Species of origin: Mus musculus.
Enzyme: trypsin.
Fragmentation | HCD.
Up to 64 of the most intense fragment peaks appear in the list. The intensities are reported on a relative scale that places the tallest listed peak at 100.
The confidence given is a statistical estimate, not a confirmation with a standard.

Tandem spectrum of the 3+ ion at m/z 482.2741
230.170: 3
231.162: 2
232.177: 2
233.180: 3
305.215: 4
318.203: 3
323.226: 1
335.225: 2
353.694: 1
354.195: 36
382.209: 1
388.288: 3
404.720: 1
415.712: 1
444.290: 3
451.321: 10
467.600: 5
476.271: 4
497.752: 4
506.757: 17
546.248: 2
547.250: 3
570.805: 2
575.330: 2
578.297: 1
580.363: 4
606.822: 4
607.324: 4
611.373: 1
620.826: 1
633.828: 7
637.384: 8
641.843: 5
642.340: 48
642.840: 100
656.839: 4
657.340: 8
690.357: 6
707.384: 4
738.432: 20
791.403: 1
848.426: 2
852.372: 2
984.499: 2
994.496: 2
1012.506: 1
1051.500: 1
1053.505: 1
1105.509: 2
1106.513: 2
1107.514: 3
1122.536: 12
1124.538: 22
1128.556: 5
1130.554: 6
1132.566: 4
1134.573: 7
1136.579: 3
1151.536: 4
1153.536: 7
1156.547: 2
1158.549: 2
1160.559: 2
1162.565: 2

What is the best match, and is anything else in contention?
[TMTpro]-RMN[Deamidated]TGEK[TMTpro] (prob. 0.99)

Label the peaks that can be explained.
- 231.162: b1^2
- 305.215: cleaved tag
- 354.195: b3^2
- 404.720: b4^2
- 451.321: y1
- 476.271: precursor-H2O^3
- 497.752: b6^2
- 575.330: b2-NH3
- 580.363: y2
- 637.384: y3
- 690.357: b3-NH3
- 707.384: b3
- 738.432: y4
- 791.403: b4-NH3
- 848.426: b5-NH3
- 984.499: y6
- 994.496: b6

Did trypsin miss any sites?
1 (after R1).

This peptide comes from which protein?
Syntaxin-binding protein 1 (Stxbp1, O08599), residues 315 to 321.